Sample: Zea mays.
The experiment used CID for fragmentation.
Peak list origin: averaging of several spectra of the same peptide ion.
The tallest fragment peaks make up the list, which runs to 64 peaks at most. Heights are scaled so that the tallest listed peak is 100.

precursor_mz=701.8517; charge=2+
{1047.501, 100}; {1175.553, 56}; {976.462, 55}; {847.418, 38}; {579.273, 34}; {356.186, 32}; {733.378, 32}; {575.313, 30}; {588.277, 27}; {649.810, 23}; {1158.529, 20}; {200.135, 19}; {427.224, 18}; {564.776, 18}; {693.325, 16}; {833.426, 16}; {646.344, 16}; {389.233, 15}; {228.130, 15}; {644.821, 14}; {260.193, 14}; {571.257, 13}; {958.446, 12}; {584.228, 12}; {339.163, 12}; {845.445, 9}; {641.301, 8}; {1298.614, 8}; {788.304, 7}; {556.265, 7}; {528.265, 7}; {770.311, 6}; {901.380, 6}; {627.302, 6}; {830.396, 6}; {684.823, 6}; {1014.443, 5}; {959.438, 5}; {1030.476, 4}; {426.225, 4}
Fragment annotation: 260.193 -> y2+, 389.233 -> y3+, 575.313 -> y4+, 646.344 -> y5+, 733.378 -> y6+, 847.418 -> y7+, 976.462 -> y8+, 1047.501 -> y9+, 1175.553 -> y10+, 588.277 -> y10++, 644.821 -> y11++, 228.130 -> b2+, 356.186 -> b3+, 427.224 -> b4+, 556.265 -> b5+, 1014.443 -> b9+, 830.396 -> y7-NH3+, 958.446 -> y8-H2O+, 959.438 -> y8-NH3+, 1030.476 -> y9-NH3+, 1158.529 -> y10-NH3+, 579.273 -> y10-H2O++, 339.163 -> b3-NH3+, 200.135 -> a2+, 528.265 -> a5+, 693.325 -> precursor-NH3++
Proposed sequence: NLQAENSAWELK (confidence 99%)
Formula: C61H95N17O21